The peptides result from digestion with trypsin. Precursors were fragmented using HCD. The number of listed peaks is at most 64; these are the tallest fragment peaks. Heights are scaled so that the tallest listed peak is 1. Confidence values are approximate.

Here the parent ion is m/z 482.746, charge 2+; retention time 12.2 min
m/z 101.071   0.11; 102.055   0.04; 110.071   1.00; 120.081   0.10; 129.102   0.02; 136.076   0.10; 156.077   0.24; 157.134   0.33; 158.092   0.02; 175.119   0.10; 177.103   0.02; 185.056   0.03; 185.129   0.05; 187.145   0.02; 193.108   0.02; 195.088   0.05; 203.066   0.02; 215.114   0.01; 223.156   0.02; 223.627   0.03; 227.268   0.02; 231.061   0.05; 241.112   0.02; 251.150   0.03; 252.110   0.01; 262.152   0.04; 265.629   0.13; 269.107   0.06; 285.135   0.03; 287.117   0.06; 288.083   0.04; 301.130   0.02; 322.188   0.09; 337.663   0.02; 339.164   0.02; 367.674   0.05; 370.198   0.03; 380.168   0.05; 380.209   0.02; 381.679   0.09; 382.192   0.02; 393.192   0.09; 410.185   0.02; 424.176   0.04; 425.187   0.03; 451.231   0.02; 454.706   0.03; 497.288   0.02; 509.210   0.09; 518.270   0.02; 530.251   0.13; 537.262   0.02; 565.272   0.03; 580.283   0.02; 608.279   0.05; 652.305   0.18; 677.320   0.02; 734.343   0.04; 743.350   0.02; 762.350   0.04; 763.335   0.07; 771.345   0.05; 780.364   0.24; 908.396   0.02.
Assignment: AIQSNEFR - confident, 99%
Mods: none
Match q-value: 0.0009
Measured neutral mass: 963.477 Da
Specificity: one end was not made by the enzyme
Order taken from the database: A1-I2
Assigned peaks:
y1: 175.119
y2: 322.188
y3: 451.231
y4: 565.272
y5: 652.305
y6: 780.364
b2: 185.129
y1-NH3: 158.092
y6-H2O: 762.350
y6-NH3: 763.335
y6-H2O^2+: 381.679
a2: 157.134
Imm-Q: 101.071
Imm-E: 102.055
Imm-F: 120.081